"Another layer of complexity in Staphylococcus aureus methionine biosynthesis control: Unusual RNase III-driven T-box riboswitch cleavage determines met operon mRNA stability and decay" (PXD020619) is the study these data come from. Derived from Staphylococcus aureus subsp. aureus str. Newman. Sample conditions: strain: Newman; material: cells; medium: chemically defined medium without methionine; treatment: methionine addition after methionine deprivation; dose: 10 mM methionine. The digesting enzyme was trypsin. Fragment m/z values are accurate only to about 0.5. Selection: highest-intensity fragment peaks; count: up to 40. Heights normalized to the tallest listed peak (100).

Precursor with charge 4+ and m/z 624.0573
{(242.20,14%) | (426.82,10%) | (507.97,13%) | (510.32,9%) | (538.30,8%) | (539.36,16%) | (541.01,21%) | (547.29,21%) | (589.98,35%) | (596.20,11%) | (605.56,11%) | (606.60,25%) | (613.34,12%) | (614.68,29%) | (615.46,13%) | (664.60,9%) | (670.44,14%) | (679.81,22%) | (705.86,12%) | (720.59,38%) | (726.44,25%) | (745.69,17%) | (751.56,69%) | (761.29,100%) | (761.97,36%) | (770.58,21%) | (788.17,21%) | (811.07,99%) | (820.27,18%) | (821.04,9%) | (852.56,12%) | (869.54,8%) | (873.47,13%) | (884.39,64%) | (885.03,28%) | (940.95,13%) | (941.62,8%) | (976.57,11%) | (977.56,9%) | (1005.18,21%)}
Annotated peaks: y5 (539.36); y12 2+ (679.81); y13 2+ +Y (761.29); y13 3+ (507.97); y14 2+ +V (811.07); y15 2+ +F (884.39); y15 3+ (589.98); y16 2+ +I (940.95); y17 2+ +Q (1005.18); b5 (613.34); b6 +I (726.44); b7 +F (873.47); y2 or b2 (242.20); y19 3+ or b19 3+ (751.56)
Peptide: LQNEQIFVYVC[Carbamidomethyl]HGNHDPLSSK[Label:13C(6)15N(2)]
How sure: 90%
Chemical formula: C103[13C]6H165N29[15N]2O34S | Theoretical neutral mass: 2492.1998 Da | Mass error: +0.1 ppm | Intensity explained: 55% | Species: Staphylococcus aureus | Measured neutral mass: 2492.200 Da